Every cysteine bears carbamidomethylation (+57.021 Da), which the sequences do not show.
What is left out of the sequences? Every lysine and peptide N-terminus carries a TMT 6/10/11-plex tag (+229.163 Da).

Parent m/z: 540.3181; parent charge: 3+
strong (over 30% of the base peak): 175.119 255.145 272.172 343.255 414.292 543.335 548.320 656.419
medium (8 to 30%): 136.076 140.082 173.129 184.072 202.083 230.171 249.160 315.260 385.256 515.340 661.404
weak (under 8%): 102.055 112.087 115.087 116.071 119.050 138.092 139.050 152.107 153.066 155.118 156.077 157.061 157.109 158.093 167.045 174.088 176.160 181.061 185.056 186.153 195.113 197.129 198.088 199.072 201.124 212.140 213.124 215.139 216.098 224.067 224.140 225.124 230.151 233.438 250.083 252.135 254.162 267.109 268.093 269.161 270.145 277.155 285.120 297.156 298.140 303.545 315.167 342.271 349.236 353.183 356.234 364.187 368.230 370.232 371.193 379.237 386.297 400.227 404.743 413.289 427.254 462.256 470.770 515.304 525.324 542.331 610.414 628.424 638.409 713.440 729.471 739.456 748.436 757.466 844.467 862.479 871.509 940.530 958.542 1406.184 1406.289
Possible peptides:
  IAELTNSIYIPR | 99%
Formula: C71[13C]4H124N17[15N]O21
Theoretical neutral mass: 1617.9293 Da
Bonds covered: 11 of 11
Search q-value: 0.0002
Residues whose order the peaks leave open: none
Assignments: {"imm(E)": 102.055, "imm(R-NH3)": 112.087, "imm(Y)": 136.076, "y1-H2O": 157.109, "y1-NH3": 158.093, "int(SI-CO)": 173.129, "int(NS-CO)": 174.088, "y1": 175.119, "int(NS-H2O)": 184.072, "int(LT-H2O)": 197.129, "int(TN-H2O)": 198.088, "int(SI)": 201.124, "int(NS)": 202.083, "int(LT)": 215.139, "int(TN)": 216.098, "cleaved tag": 230.171, "int(IY-CO)": 249.160, "y2-H2O": 254.162, "y2-NH3": 255.145, "y2": 272.172, "int(IY)": 277.155, "int(NSI-H2O)": 297.156, "int(NSI)": 315.167, "a1": 315.260, "b1": 343.255, "int(SIY)": 364.187, "y3-NH3": 368.230, "y3": 385.256, "a2": 386.297, "b2": 414.292, "a3": 515.340, "b3-H2O": 525.324, "b3": 543.335, "y4": 548.320, "a4": 628.424, "b4-H2O": 638.409, "b4": 656.419, "y5": 661.404, "a5": 729.471, "b5-H2O": 739.456, "y6": 748.436, "b5": 757.466, "y7-H2O": 844.467, "y7": 862.479, "b6": 871.509, "b7-H2O": 940.530, "b7": 958.542}

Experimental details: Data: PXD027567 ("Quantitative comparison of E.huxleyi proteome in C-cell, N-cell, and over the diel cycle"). Source species: Emiliania huxleyi. Digestion enzyme: trypsin. Acquisition: HCD on Q Exactive HF.